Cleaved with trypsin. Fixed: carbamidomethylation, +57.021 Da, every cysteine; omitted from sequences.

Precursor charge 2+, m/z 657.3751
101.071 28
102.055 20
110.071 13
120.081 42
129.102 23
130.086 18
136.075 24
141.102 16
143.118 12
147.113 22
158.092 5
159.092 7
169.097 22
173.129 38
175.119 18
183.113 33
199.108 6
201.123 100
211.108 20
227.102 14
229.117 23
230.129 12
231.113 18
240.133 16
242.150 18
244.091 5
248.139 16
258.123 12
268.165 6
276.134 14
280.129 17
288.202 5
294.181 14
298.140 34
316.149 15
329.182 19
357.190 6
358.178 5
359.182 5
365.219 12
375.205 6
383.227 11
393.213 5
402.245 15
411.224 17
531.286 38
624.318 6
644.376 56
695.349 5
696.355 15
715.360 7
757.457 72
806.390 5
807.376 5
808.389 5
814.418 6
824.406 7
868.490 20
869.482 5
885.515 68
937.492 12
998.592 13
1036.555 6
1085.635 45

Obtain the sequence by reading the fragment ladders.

The precursor at m/z 657.3751 with charge 2+ has a neutral mass of 1312.736 Da.

y ions in order from the C-terminus, measured from water plus a proton (19.018):
y1 175.119: +156.101 = R
y2 288.202: +113.083 = L/I
y3 402.245: +114.043 = N
y4 531.286: +129.041 = E
y5 644.376: +113.090 = L/I
y6 757.457: +113.081 = L/I
y7 885.515: +128.058 = Q
y8 998.592: +113.077 = L/I
y9 1085.635: +87.043 = S
What remains between the final y ion and the whole peptide (MH+)? 228.11 = perhaps D + L/I, or E + V, or M + P (order unknown)

b series, reading in from the N-terminus, initial value a proton (1.007):
b2 229.117: +228.110 = perhaps D + L/I, or E + V, or M + P (order unknown)
b3 316.149: +87.032 = S

That gives (228.110 Da)SLQLLENLR; these steps do not settle the rest. L is written for L/I.

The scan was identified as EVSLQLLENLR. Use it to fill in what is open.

The gap of 228.110 is EV, calculated 228.111.
Its calculated mass is 1312.735 Da, and the precursor gives 1312.736.

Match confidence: confident, 99%
Annotated peaks:
| m/z | ion |
|---|---|
| 175.12 | y1 |
| 288.20 | y2 |
| 402.25 | y3 |
| 531.29 | y4 |
| 644.38 | y5 |
| 757.46 | y6 |
| 885.52 | y7 |
| 998.59 | y8 |
| 1085.64 | y9 |
| 229.12 | b2 |
| 316.15 | b3 |
| 158.09 | y1-NH3 |
| 868.49 | y7-NH3 |
| 211.11 | b2-H2O |
| 298.14 | b3-H2O |
| 411.22 | b4-H2O |
| 102.06 | a1 |
| 201.12 | a2 |
| 242.15 | internal LQ |
| 244.09 | internal EN |
| 329.18 | internal SLQ |
| 101.07 | Q immonium |
| 869.48 | y7-NH3 M+1 |